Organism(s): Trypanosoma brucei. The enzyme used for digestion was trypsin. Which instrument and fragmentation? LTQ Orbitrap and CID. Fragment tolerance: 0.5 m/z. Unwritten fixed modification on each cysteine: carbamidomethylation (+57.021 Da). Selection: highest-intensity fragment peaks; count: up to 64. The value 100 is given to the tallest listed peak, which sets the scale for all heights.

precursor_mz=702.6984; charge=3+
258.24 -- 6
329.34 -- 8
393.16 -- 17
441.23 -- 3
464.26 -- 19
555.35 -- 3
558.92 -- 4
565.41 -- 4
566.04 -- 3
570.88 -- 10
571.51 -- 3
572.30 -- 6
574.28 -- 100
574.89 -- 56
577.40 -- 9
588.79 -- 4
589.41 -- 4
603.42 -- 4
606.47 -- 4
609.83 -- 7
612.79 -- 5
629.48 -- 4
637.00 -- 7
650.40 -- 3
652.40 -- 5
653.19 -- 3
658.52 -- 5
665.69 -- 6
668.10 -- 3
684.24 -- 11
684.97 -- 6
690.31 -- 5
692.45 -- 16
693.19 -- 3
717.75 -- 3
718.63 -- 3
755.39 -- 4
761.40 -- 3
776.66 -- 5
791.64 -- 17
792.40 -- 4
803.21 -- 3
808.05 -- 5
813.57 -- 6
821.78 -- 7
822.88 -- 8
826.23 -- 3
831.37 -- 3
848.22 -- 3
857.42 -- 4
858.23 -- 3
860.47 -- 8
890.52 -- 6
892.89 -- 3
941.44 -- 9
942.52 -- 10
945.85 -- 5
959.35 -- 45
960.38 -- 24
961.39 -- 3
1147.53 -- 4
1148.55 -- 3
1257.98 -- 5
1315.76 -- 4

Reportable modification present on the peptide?
Reportable modification: yes; oxidation on M18.

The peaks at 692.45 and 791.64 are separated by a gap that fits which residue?
Delta = 99.19; match: valine (V) (residue mass 99.07).

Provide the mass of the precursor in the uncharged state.
2105.073 Da, which is the difference m/z − 1.00728 multiplied by 3.

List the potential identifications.
- VVLQDFTGVPCVVDLAAM[+15.9949]R - very strong, 99%

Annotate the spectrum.
574.28 → y10++
959.35 → b9
960.38 → b9 iso1
464.26 → y4
791.64 → y7
393.16 → y3
692.45 → y6
684.24 → b6-H2O
942.52 → b9-NH3
941.44 → b9-H2O
577.40 → y5
860.47 → b8
890.52 → y8
776.66 → y14++
658.52 → b12++
652.40 → y12++
1315.76 → b12
1147.53 → y10
555.35 → b5
1148.55 → y10 iso1

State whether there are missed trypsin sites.
Missed sites: 0.

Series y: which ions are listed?
y3, y4, y5, y6, y7, y8, y10, y12 and y14.

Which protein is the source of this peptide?
Aconitate hydratase (Tb10.61.2880, Q388J9), residues 95 to 113.

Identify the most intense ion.
That peak, m/z 574.28, is y10++: the last 10 residues (PCVVDLAAMR), charge 2+.